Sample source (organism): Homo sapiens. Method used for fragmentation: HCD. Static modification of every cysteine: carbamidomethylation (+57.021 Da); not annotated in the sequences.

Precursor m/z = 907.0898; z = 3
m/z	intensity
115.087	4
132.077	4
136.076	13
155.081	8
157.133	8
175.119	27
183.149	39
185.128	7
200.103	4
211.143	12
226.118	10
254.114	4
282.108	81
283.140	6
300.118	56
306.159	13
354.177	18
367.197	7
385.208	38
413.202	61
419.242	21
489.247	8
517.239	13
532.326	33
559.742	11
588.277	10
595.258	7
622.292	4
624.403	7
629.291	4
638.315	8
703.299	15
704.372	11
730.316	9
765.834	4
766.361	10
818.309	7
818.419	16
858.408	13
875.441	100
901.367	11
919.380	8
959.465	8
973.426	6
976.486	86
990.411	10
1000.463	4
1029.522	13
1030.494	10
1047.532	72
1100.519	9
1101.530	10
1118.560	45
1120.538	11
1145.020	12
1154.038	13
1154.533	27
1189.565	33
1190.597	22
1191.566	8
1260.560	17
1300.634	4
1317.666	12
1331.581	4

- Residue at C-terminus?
  R (arginine).

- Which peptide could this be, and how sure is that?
  DSPIPGAGAYADDTAGAAAATGNGDILMR - 99%

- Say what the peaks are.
  136.076 Imm-Y, 155.081 PG internal, 175.119 y1, 183.149 PI-CO internal, 200.103 AGA internal, 211.143 PI internal, 226.118 PGA internal, 282.108 b3-H2O, 283.140 PGAG internal, 300.118 b3, 306.159 y2, 354.177 PGAGA internal, 385.208 a4, 413.202 b4, 419.242 y3, 517.239 PGAGAY internal, 532.326 y4, 638.315 b7, 704.372 y6, 818.419 y7, 858.408 y8-NH3, 875.441 y8, 959.465 y9-NH3, 976.486 y9, 1000.463 b11, 1029.522 y10-H2O, 1030.494 y10-NH3, 1047.532 y10, 1101.530 y11-NH3, 1118.560 y11, 1145.020 y25-H2O++, 1154.038 y25++, 1154.533 y25++ isotope, 1300.634 y14-NH3, 1317.666 y14, 1331.581 b14

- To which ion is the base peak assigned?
  That peak, m/z 875.441, is y8: the last 8 residues (GNGDILMR), charge 1+.

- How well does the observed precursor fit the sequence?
  We calculate m/z 907.0925, so the error is -2.9 ppm.

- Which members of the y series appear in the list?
  y1, y2, y3, y4, y6, y7, y8, y9, y10, y11, y14 and y25.

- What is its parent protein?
  N(4)-(beta-N-acetylglucosaminyl)-L-asparaginase (AGA, P20933), residues 237 to 265.